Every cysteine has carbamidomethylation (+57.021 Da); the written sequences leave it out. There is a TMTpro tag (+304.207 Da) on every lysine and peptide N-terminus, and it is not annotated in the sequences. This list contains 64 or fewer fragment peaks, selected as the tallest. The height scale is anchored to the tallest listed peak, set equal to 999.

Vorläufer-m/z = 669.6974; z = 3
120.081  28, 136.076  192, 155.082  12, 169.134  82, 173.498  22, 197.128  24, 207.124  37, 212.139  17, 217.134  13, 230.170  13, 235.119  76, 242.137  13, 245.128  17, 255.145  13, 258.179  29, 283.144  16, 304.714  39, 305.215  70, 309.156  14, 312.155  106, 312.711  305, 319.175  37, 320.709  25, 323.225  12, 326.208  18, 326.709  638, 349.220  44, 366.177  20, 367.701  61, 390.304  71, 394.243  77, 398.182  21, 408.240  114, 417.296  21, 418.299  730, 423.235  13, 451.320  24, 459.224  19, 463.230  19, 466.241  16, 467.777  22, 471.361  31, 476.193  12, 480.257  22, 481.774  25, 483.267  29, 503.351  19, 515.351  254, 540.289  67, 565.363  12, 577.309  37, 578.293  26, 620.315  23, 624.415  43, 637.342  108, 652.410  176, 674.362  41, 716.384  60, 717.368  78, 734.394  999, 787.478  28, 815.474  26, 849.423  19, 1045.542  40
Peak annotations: 120.081 -> Imm-F; 136.076 -> Imm-Y; 155.082 -> internal-PG; 169.134 -> internal-PV-CO; 197.128 -> internal-PV; 207.124 -> internal-PH-CO; 217.134 -> internal-FP-CO; 235.119 -> internal-PH; 242.137 -> y5++; 245.128 -> internal-FP; 255.145 -> y2-NH3+; 305.215 -> cleaved tag; 309.156 -> internal-PGPG; 312.155 -> internal-PVD; 319.175 -> y7++; 326.709 -> b3++; 366.177 -> internal-PGPGG; 367.701 -> y8++; 390.304 -> a1+; 398.182 -> internal-PHY; 408.240 -> b4++; 418.299 -> b1+; 459.224 -> internal-FPVD; 463.230 -> internal-PPGPGG; 466.241 -> y5-NH3+; 481.774 -> b5++; 483.267 -> y5+; 515.351 -> b2+; 540.289 -> y6+; 620.315 -> y7-NH3+; 624.415 -> a3+; 637.342 -> y7+; 652.410 -> b3+; 717.368 -> y8-NH3+; 734.394 -> y8+; 787.478 -> a4+; 815.474 -> b4+; 849.423 -> y9+; 1045.542 -> y11+
Sequences that fit:
* LPHYFPVDPPGPGGPR (0.99)
PTMs: only the fixed ones | Formula: C89[13C]7H140N22[15N]2O23 | Calculated monoisotopic mass: 2006.0699 Da | Precursor mass error: +0.2 ppm | Matched intensity: 82% | Taxon: Rattus norvegicus

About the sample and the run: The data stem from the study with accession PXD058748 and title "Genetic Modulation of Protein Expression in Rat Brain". The sample analysed here came from Rattus norvegicus. Conditions of this sample: material: whole brain. Proteolysis: trypsin. The peptide ions were fragmented by HCD; the mass spectrometer was Orbitrap Fusion.